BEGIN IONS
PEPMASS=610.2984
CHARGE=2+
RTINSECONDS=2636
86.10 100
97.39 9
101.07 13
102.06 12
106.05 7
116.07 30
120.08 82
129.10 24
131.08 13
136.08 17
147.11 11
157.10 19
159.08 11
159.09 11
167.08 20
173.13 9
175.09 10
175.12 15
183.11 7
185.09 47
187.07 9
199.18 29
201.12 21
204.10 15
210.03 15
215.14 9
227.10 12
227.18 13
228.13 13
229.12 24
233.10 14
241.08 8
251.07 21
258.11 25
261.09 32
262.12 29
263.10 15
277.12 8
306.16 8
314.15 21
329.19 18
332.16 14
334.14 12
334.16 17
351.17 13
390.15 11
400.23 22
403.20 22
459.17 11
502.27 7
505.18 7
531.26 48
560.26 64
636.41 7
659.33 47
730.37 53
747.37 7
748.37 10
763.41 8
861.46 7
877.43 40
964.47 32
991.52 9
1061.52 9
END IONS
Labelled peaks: 120.08 immonium F; 131.08 a2; 159.08 b2; 175.12 y1; 228.13 a3; 314.15 internal-PSF-H2O; 329.19 y3; 332.16 internal-PSF; 400.23 y4; 403.20 internal-PSFA; 502.27 internal-PSFAV; 531.26 y10++; 560.26 y5; 659.33 y6; 730.37 y7; 877.43 y8; 964.47 y9; 1061.52 y10
Top hit: ASPSFAVC[+57.0215]APGR, 99%
PTMs: carbamidomethylation on C8
Molecular formula: C52H82N16O16S
Calculated mass: 1218.5815 Da
Mass error: +0.6 ppm
Matched intensity: 41%
Bonds covered: 9 of 11
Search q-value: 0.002
From protein: Galactokinase (PLOB_00005514, A0ABN8QF69)
Organism: Porites lobata

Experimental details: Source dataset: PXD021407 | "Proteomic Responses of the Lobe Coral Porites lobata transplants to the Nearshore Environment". Species of origin: Porites lobata. Sample conditions: material: coral fragment; extract: host S9 post-mitochondrial protein fraction, tryptic digest. Cleavage enzyme: trypsin. Which instrument and fragmentation? Q Exactive and HCD.